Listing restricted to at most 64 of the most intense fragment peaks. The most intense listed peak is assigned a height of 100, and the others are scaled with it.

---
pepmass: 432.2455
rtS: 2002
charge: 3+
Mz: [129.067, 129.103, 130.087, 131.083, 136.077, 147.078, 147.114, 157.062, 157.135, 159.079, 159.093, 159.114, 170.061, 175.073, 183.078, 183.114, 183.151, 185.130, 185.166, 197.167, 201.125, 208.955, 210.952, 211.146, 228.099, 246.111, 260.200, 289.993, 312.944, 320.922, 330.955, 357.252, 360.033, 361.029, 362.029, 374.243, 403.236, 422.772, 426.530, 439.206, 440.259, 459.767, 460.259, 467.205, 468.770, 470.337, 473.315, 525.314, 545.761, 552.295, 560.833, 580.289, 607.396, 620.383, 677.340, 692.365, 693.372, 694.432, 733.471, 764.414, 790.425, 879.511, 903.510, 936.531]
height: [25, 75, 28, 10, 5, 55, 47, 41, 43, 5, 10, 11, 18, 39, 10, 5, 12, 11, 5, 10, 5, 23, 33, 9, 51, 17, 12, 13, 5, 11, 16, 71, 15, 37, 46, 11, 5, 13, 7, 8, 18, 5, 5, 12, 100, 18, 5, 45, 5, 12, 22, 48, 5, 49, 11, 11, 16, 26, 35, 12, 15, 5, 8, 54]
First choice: SSALGGQSHLPIK, very strong
Chemical formula: C56H95N17O18 | Mass error: +8.2 ppm | Share of listed intensity explained: 59% | Backbone bonds with an ion: 10 of 12
Labelled peaks: y9^2+ 468.77, y1-H2O 129.10, y3 357.25, a2 147.08, y9 936.53, b3-H2O 228.10, y1 147.11, y10^2+ 525.31, int(AL-CO) 157.14, b2-H2O 157.06, b2 175.07, y1-NH3 130.09, y6 694.43, y11^2+ 560.83, y4 470.34, y8^2+ 440.26, b3 246.11, y2 260.20, int(LP-CO) 183.15, int(AL) 185.13, int(SA-CO) 131.08, int(LP) 211.15, y7-NH3^2+ 403.24, y9-NH3^2+ 460.26, int(SA) 159.08, y8 879.51, y9-H2O^2+ 459.77, y5 607.40

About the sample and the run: Species: Homo sapiens. These are HCD spectra.